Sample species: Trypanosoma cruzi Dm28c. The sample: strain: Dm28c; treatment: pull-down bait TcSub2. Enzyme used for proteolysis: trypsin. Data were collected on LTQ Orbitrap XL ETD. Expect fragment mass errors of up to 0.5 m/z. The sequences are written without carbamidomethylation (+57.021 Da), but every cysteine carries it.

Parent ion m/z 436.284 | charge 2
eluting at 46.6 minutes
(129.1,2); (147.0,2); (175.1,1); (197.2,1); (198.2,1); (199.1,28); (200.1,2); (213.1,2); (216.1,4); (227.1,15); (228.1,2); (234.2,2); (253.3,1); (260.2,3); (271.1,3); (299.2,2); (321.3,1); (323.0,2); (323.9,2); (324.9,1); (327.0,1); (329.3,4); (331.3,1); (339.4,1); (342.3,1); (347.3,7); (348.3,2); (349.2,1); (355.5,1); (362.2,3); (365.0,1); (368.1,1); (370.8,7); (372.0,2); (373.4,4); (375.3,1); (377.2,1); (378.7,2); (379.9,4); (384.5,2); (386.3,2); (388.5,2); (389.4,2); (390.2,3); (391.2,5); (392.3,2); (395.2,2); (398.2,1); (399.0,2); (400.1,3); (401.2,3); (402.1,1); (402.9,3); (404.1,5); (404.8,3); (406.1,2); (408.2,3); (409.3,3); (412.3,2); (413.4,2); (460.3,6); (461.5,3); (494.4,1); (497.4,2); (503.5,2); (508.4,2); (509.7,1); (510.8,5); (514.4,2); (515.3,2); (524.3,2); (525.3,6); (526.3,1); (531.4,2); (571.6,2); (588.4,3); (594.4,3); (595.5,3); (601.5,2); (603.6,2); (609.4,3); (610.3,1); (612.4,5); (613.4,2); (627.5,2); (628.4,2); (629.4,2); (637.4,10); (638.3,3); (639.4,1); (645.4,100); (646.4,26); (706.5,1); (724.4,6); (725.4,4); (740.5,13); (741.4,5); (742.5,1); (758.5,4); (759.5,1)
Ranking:
1) LIGQLSKL - 0.99
PTMs: none
Elemental formula: C40H74N10O11
Calculated monoisotopic mass: 870.5539 Da
Cleavages seen: 7 of 7
Stretches of unproven order: none
Interpreted peaks: 199.1 -> a2; 227.1 -> b2; 260.2 -> y2; 329.3 -> y3-H2O; 347.3 -> y3; 395.2 -> b4-NH3; 460.3 -> y4; 497.4 -> a5; 525.3 -> b5; 526.3 -> b5 M+1; 588.4 -> y5; 594.4 -> b6-H2O; 612.4 -> b6; 613.4 -> b6 M+1; 645.4 -> y6; 646.4 -> y6 M+1; 740.5 -> b7; 758.5 -> y7; 759.5 -> y7 M+1